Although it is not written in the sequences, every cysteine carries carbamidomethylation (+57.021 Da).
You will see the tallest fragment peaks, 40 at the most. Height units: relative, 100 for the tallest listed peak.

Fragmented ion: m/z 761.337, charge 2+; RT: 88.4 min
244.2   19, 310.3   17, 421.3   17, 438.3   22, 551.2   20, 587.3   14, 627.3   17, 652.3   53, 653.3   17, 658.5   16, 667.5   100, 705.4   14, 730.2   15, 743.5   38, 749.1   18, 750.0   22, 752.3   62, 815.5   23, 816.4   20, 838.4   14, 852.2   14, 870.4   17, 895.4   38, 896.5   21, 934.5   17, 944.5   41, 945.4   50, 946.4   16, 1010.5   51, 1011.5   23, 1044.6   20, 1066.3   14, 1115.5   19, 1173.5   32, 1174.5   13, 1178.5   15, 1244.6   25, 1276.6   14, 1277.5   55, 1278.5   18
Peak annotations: y2 at 310.3; y3-NH3 at 421.3; y3 at 438.3; y4 at 551.2; y9++ at 587.3; b5 at 627.3; y5 at 652.3; y5 M+1 at 653.3; y10++ at 667.5; parent-H2O++ at 752.3; y6 at 838.4; b7-H2O at 852.2; b7 at 870.4; y7 at 895.4; y7 M+1 at 896.5; y8 at 1010.5; y8 M+1 at 1011.5; b9-H2O at 1066.3; y9 at 1173.5; y9 M+1 at 1174.5
Putative IDs:
  TSCYDGWTIQYK, probability 0.99
Calculated monoisotopic mass: 1520.6606 Da
Intensity explained: 55%
Backbone bonds with an ion: 9 of 11
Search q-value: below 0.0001
Measured neutral mass: 1520.659 Da
Residues whose order the peaks leave open: T1-S2, Y11-K12

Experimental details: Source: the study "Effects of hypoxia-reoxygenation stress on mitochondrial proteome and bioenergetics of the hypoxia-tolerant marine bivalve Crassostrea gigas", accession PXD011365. Organism(s): Magallana gigas. The sample: material: gill mitochondria; extract: phosphoprotein-enriched mitochondrial proteins. The protein sample was treated with trypsin for digestion. Fragmentation technique: CID. Expect fragment mass errors of up to 0.5 m/z.